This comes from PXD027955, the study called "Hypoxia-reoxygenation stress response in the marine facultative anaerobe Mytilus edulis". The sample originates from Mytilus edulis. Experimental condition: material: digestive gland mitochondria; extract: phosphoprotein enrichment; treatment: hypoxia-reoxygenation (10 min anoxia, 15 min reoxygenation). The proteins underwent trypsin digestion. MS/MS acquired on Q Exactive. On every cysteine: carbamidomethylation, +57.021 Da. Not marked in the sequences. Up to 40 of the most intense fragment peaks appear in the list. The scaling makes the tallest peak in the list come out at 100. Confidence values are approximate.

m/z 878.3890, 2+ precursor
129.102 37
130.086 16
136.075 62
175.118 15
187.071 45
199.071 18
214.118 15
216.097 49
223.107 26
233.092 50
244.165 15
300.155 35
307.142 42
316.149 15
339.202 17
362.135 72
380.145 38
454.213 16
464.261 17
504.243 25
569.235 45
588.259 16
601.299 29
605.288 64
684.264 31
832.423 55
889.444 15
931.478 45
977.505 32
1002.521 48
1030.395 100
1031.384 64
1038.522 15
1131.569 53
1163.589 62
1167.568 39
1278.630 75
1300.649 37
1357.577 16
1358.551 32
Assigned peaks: 129.102 = y1-18, 130.086 = y1-17, 187.071 = b2, 300.155 = b3, 307.142 = y2, 454.213 = y3, 569.235 = y4, 684.264 = y5, 1030.395 = y8
Leading candidate: EGLVNNVSQMDDFCK - near certain
Mods: only the fixed ones | Calculated monoisotopic mass: 1754.7604 Da | Precursor error: +1.8 ppm | Intensity explained: 24% | Bonds covered: 7 of 14 | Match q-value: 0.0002 | Residues the ladder does not order: E1-G2, V4-V7, S8-M10, C14-K15